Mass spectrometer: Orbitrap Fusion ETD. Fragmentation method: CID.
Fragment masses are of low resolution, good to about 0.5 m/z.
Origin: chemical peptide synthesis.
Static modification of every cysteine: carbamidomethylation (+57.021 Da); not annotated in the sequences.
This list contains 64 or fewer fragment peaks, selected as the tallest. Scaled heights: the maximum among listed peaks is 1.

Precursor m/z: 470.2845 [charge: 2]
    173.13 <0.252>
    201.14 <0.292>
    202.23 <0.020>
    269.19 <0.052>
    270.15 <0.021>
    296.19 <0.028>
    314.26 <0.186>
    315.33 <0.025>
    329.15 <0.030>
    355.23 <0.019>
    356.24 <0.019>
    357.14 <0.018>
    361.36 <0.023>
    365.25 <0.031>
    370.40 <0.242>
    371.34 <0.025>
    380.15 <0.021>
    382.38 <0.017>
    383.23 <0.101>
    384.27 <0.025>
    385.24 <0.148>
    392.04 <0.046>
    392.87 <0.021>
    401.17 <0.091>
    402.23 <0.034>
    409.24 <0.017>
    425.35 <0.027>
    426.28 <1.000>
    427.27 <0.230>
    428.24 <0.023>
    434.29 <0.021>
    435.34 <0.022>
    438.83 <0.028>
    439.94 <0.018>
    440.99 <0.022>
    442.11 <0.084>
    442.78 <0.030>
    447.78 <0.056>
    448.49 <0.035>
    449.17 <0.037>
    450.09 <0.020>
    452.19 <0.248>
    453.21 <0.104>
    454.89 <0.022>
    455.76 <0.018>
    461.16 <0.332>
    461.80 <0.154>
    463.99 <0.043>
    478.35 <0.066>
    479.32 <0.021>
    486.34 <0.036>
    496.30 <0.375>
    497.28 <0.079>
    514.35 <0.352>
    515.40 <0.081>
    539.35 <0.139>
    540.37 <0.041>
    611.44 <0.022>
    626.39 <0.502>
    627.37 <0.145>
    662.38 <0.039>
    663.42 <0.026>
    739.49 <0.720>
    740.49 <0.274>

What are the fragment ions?
y3 +GPR (329.15) | y4 +P (426.28) | y5 +L (539.35) | y6 +S (626.39) | y7 +L (739.49) | y7 2+ (370.40) | b2 +LS (201.14) | b3 +L (314.26) | b4 +S (401.17) | b5 +L (514.35) | b6 +P (611.44) | b3-H2O (296.19) | b4-H2O (383.23) | b5-H2O (496.30) | a2 (173.13) | a5 (486.34) | precursor-H2O 2+ (461.16) | b4-H2O 13C (384.27) | b4 13C (402.23) | y4 13C (427.27) | b5-H2O 13C (497.28) | b5 13C (515.40) | y5 13C (540.37) | y6 13C (627.37) | y7 13C (740.49)

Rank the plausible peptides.
LSLSLPGPR (confidence 99%)

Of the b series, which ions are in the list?
b2, b3, b4, b5 and b6.

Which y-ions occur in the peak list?
y3, y4, y5, y6 and y7.